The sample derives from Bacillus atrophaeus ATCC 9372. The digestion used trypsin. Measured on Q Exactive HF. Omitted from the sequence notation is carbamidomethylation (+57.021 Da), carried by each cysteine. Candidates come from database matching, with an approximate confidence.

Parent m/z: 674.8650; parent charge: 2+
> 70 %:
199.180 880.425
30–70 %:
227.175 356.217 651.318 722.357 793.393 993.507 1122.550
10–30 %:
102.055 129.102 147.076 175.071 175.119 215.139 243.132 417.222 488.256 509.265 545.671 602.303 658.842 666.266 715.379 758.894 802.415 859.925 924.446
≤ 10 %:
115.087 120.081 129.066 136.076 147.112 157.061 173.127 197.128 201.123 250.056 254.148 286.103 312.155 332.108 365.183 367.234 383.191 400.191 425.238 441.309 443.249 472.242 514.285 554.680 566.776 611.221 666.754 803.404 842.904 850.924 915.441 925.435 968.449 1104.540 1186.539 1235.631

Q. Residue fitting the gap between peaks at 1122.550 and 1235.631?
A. A difference of 113.081 is observed; it matches leucine or isoleucine (L/I), residue mass 113.084.

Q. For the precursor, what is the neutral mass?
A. The calculation (m/z − 1.00728) × 2 returns 1347.715 Da.

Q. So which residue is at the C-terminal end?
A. R (arginine).

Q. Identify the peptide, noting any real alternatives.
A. IIELSAAYANQR, secure

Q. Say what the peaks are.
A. 175.119 y1 +R, 417.222 y3 +NQ, 488.256 y4 +A, 651.318 y5 +Y, 722.357 y6 +A, 793.393 y7 +A, 880.425 y8 +S, 993.507 y9 +L, 1122.550 y10 +E, 1235.631 y11 +I, 227.175 b2 +II, 356.217 b3 +E, 400.191 y3-NH3, 1104.540 y10-H2O, 199.180 a2, 173.127 internal LS-CO, 201.123 internal LS, 215.139 internal IE-CO, 243.132 internal IE, 443.249 internal IELS, 102.055 E immonium, 136.076 Y immonium

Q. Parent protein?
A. FAD dependent acyl-CoA dehydrogenase (BATR1942_14330, A0ABN3ZFG1), residues 280 to 291.